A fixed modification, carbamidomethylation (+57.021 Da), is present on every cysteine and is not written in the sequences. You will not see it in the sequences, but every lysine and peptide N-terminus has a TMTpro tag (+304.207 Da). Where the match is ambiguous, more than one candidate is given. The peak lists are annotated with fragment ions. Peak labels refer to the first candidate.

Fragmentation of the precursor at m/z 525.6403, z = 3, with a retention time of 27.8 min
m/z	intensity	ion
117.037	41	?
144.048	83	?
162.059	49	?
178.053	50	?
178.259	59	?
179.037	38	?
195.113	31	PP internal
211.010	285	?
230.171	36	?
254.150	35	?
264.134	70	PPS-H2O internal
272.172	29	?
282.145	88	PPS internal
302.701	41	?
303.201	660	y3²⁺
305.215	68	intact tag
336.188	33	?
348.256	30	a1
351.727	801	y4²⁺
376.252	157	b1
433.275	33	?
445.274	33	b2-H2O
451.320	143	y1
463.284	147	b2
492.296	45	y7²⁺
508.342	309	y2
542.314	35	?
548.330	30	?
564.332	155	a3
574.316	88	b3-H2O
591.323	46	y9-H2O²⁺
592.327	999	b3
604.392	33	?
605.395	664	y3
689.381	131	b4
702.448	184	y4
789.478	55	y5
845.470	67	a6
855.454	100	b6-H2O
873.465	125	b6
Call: ASEPPSPPGK, probability 99%
Molecular formula: C58[13C]14H117N13[15N]4O21
Theoretical neutral mass: 1573.8961 Da
Error: +1.9 ppm
Bond coverage: 9 of 9
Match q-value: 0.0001
Protein's organism: Mus musculus
Precursor neutral mass: 1573.899 Da

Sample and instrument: Sample origin: Mus musculus. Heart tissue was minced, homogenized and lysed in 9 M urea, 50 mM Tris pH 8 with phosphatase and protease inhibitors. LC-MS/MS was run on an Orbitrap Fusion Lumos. Digest: trypsin. Fragment spectra were generated by HCD and measured on Orbitrap Fusion Lumos.